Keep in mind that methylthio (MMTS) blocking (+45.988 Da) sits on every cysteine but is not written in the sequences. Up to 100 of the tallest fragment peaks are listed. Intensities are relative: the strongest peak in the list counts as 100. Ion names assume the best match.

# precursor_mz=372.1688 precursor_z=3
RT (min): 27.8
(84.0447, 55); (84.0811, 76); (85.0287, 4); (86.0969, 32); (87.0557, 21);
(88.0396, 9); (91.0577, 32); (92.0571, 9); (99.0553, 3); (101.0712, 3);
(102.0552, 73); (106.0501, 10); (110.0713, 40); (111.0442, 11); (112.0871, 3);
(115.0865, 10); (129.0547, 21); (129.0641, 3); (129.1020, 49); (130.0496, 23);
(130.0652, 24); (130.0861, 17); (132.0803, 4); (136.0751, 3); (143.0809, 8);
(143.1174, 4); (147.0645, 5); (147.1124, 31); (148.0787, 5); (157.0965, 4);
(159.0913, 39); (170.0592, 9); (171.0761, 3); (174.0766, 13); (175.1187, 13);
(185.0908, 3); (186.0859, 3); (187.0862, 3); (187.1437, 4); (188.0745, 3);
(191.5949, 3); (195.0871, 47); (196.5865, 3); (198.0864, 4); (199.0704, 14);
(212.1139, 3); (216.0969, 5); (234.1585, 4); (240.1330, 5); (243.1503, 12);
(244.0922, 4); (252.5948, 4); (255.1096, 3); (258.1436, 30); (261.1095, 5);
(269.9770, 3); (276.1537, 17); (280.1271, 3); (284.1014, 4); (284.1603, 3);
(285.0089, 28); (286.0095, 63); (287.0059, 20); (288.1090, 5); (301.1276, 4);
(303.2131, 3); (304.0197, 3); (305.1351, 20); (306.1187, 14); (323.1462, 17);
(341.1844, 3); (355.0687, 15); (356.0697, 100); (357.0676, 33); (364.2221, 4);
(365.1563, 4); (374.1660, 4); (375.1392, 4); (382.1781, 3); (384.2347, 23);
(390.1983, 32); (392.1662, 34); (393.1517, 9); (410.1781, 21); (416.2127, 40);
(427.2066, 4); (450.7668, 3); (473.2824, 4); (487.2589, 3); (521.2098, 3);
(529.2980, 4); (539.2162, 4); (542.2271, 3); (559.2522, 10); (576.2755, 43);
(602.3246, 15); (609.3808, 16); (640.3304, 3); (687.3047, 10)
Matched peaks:
147.1124  y1 +K
276.1537  y2 +E
390.1983  y3 +N
576.2755  y4 +W
195.0871  b2 +HG
323.1462  b3 +Q
410.1781  b4 +S
539.2162  b5 +E
129.1020  y1-H2O
130.0861  y1-NH3
258.1436  y2-H2O
187.0862  y3-NH3^2
559.2522  y4-NH3
280.1271  y4-NH3^2
687.3047  y5-H2O
305.1351  b3-H2O
306.1187  b3-NH3
392.1662  b4-H2O
393.1517  b4-NH3
196.5865  b4-H2O^2
521.2098  b5-H2O
261.1095  b5-H2O^2
84.0447  E-H2O immonium
84.0811  K-NH3 immonium
87.0557  N immonium
101.0712  Q immonium
102.0552  E immonium
110.0713  H immonium
159.0913  W immonium
Peptide: HGQSEWNEK
Probability: 0.99
Modifications: none; Explained intensity: 49%; Bonds covered: 7 of 8; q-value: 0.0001; Protein's organism: Saccharomyces cerevisiae; Order taken from the database: H1-G2

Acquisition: Sample from Saccharomyces cerevisiae. Sample conditions: material: whole cell lysate, affinity pulldown eluate; medium: YPD; time: mid-exponential phase. Protein cleavage by trypsin. Instrument: Q Exactive.